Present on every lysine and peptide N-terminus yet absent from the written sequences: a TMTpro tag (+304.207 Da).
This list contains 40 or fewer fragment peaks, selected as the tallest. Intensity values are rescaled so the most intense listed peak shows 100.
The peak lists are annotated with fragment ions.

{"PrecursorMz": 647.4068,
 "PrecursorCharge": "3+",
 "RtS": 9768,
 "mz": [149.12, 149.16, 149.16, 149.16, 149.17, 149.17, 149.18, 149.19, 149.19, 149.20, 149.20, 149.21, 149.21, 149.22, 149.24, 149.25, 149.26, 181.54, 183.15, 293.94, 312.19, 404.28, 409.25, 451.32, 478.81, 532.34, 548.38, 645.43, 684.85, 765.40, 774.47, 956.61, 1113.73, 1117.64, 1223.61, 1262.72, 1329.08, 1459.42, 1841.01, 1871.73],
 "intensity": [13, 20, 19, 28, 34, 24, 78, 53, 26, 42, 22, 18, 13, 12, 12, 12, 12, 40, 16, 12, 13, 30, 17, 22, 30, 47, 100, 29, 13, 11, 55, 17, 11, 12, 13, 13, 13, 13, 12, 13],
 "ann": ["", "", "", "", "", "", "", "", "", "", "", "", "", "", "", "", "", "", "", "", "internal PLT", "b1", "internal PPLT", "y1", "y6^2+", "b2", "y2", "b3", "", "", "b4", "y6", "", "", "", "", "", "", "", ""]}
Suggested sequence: VQLEPLPPLTPK, very high, 99%
Modifications: only the fixed ones | Chemical formula: C79[13C]14H156N16[15N]4O23 | Theoretical neutral mass: 1939.2003 Da | Share of listed intensity explained: 36% | Bonds covered: 7 of 11 | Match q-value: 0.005 | Source protein: Terminal uridylyltransferase 7 (Tut7, Q5BLK4) | Protein positions: 981-992 | Organism: Mus musculus | Observed mass: 1939.199 Da | Residues whose order the peaks leave open: P5-L6, P7-T10

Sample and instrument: Source species: Mus musculus. The sample: strain: Ts65Dn x B6C3F1 offspring; material: cerebral cortex synaptic fraction; extract: Triton-insoluble synaptic fraction. Proteins were subjected to digestion with trypsin. MS/MS acquired on Orbitrap Fusion.